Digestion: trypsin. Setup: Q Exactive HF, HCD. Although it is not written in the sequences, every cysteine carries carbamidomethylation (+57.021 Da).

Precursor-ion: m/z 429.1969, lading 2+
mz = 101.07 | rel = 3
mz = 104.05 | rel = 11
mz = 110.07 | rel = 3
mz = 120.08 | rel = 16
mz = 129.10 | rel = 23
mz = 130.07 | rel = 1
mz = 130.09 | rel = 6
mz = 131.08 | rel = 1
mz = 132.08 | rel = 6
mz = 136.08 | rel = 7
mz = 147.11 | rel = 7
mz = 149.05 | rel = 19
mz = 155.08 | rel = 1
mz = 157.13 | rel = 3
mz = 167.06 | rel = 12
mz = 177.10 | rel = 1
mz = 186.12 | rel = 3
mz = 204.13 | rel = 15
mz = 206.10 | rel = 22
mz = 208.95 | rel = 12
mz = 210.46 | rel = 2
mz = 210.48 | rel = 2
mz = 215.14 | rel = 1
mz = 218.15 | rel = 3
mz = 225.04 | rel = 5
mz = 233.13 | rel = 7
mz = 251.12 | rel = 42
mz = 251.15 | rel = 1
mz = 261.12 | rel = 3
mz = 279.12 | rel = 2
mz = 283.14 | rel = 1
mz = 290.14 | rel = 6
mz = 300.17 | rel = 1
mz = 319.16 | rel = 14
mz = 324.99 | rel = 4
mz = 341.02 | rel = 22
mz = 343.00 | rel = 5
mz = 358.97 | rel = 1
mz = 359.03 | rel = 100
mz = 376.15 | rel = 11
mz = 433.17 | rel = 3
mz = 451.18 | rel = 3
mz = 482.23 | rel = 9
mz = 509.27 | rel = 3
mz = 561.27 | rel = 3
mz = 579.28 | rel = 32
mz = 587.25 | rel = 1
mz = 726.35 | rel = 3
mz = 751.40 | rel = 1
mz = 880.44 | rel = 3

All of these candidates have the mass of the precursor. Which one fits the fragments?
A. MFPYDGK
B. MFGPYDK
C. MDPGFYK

MFPYDGK, choice A.

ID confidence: high, 99%
Marked peaks: 147.11 = y1, 204.13 = y2, 319.16 = y3, 482.23 = y4, 579.28 = y5, 290.14 = y5++, 726.35 = y6, 279.12 = b2, 129.10 = y1-H2O, 130.09 = y1-NH3, 186.12 = y2-H2O, 561.27 = y5-H2O, 251.12 = a2, 376.15 = internal-PYD, 433.17 = internal-PYDG, 104.05 = M immonium, 120.08 = F immonium, 136.08 = Y immonium